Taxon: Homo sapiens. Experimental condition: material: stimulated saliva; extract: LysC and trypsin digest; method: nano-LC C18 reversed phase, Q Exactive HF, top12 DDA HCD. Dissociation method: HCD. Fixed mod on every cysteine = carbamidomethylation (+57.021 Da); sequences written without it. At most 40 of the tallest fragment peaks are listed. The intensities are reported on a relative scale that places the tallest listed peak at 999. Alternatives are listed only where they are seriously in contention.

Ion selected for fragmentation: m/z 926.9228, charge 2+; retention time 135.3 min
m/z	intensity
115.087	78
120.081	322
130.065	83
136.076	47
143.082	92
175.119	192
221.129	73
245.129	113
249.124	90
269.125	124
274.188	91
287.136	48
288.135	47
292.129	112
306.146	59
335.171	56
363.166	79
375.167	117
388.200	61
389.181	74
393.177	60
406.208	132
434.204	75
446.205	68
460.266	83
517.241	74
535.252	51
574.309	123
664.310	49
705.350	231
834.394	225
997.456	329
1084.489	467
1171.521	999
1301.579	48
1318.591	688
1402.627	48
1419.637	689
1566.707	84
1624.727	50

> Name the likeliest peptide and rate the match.
AASGFTFSSYEMNWVR
Conf.: 99%
Close rivals: none

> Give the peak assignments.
[(115.087, "a2"), (120.081, "imm(F)"), (136.076, "imm(Y)"), (143.082, "b2"), (175.119, "y1"), (221.129, "int(FT-CO)"), (249.124, "int(FT)"), (269.125, "b4-H2O"), (274.188, "y2"), (287.136, "b4"), (288.135, "int(GFT-H2O)"), (292.129, "int(SGF)"), (306.146, "int(GFT)"), (363.166, "int(ASGF)"), (393.177, "int(SGFT)"), (406.208, "a5"), (434.204, "b5"), (460.266, "y3"), (517.241, "b6-H2O"), (535.252, "b6"), (574.309, "y4"), (664.310, "b7-H2O"), (705.350, "y5"), (834.394, "y6"), (997.456, "y7"), (1084.489, "y8"), (1171.521, "y9"), (1318.591, "y10"), (1419.637, "y11"), (1566.707, "y12")]

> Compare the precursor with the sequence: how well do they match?
From the calculated m/z, 926.9198, an error of +3.3 ppm follows.

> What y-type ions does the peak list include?
y1, y2, y3, y4, y5, y6, y7, y8, y9, y10, y11 and y12.